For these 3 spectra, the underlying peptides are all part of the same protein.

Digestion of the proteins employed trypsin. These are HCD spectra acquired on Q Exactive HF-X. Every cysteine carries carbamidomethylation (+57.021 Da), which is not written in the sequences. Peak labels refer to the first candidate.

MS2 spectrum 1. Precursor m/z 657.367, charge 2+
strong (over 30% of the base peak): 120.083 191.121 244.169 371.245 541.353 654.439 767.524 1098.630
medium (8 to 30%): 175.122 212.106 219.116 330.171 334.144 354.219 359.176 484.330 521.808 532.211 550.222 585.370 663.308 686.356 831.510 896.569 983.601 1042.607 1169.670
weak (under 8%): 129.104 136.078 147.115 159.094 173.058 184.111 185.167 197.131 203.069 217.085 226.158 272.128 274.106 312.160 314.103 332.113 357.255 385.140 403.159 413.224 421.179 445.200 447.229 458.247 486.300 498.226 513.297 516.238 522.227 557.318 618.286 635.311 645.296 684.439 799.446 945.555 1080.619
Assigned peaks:
120.083 → imm F
129.104 → y1-H2O
147.115 → y1
173.058 → b2
226.158 → y2-H2O
244.169 → y2
272.128 → b3
312.160 → DVP internal
357.255 → y3
359.176 → PNF internal
458.247 → VPNF internal
486.300 → y4
513.297 → y9-NH3++
521.808 → y9++
557.318 → PNFVV internal
585.370 → y5
684.439 → y6
831.510 → y7
945.555 → y8
1042.607 → y9
Top hit: GDVPNFVVEIPK
Confidence: 99%
Close rivals: none

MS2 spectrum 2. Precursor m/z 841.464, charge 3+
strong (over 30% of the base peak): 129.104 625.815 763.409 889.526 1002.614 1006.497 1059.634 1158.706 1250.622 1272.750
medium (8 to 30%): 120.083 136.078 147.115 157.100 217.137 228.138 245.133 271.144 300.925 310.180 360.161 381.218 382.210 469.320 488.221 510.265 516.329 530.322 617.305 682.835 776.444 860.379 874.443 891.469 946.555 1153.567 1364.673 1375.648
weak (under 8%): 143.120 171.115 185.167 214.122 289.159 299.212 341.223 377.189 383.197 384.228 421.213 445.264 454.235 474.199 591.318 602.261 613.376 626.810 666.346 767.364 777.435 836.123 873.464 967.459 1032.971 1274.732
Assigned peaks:
120.083 → imm F
129.104 → y1-H2O
136.078 → imm Y
143.120 → AV-CO internal
147.115 → y1
157.100 → VG internal
171.115 → AV internal
214.122 → VN internal
217.137 → PF-CO internal
228.138 → AVG internal
245.133 → PF internal
271.144 → GVN internal
299.212 → b3
310.180 → y2
341.223 → AVGL internal
360.161 → PFD internal
381.218 → y3
382.210 → y7++
383.197 → PGVE internal
384.228 → LGVN internal
421.213 → LSGY internal
445.264 → b9++
454.235 → PGVEA internal
469.320 → b5
488.221 → PFDQ internal
510.265 → y4
530.322 → b11++
591.318 → y5-H2O
613.376 → b7
617.305 → y11-NH3++
625.815 → y11++
682.835 → y12++
763.409 → y7
776.444 → b8
873.464 → y8-H2O
874.443 → y8-NH3
889.526 → b9
891.469 → y8
1002.614 → b10
1006.497 → y9
1059.634 → b11
1153.567 → y10
1158.706 → b12
1250.622 → y11
1272.750 → b13
1364.673 → y12
Top hit: KAVGLSGYLLGVNPFDQPGVEAYK
Confidence: 99%
Close rivals: none

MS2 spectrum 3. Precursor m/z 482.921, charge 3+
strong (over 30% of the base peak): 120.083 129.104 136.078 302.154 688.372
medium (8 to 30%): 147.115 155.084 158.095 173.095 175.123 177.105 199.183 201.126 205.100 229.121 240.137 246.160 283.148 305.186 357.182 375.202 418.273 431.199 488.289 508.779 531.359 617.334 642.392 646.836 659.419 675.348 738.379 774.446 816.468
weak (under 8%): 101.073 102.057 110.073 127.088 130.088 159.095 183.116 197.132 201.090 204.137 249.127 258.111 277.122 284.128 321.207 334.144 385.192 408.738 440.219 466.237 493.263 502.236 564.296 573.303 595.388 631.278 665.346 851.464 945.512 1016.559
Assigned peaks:
102.057 → imm E
120.083 → imm F
127.088 → a2
155.084 → b2
158.095 → y1-NH3
173.095 → EA-CO internal
175.123 → y1
177.105 → GF-CO internal
201.090 → EA internal
205.100 → GF internal
246.160 → y2
249.127 → FE-CO internal
277.122 → FE internal
302.154 → b3
334.144 → GFE internal
375.202 → y3
408.738 → y7++
431.199 → b4
488.289 → y4
502.236 → b5
508.779 → y9++
564.296 → y10-H2O++
573.303 → y10++
617.334 → y5
631.278 → b6
646.836 → y11++
675.348 → y12++
688.372 → y6
816.468 → y7
945.512 → y8
1016.559 → y9
Top hit: PGFEAEKAELEAR
Confidence: 99%
Close rivals: none

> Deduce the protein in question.
Glucose-6-phosphate isomerase (pgi, A0A1D2LA04, Brochothrix thermosphacta).

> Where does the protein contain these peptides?
GDVPNFVVEIPK (376-387), KAVGLSGYLLGVNPFDQPGVEAYK (402-425), PGFEAEKAELEAR (435-447).

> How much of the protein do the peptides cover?
Coverage by residue: 49 of 450 (11%).